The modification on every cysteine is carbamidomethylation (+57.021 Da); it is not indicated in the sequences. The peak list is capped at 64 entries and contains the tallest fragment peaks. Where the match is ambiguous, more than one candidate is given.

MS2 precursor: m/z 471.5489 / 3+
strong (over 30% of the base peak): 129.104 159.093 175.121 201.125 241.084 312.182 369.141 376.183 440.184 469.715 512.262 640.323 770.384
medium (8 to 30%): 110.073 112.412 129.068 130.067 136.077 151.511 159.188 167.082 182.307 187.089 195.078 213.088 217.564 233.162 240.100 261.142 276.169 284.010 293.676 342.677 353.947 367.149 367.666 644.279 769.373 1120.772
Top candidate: QEEAWEQAQ(deam)HR (98%)
PTMs: deamidation on Q9; Formula: C59H85N19O22; Theoretical neutral mass: 1411.6117 Da; Intensity explained: 55%; Cleavages seen: 5 of 10; Protein match: Interleukin-9 receptor (IL9R, Q01113); Protein positions: 188-198; Protein's organism: Homo sapiens; Observed mass: 1411.625 Da
Assignments:
- immonium H, 110.073
- immonium W, 159.093
- y1, 175.121
- b2-H2O, 240.100
- b2-NH3, 241.084
- y2, 312.182
- b3-H2O, 369.141
- y6-H2O++, 376.183
- b4-H2O, 440.184
- y7-NH3++, 469.715
- y4, 512.262
- y5, 640.323
- b5, 644.279
- y6, 769.373

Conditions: Taxon: Homo sapiens. Cleaved with trypsin. MS/MS fragmentation: HCD.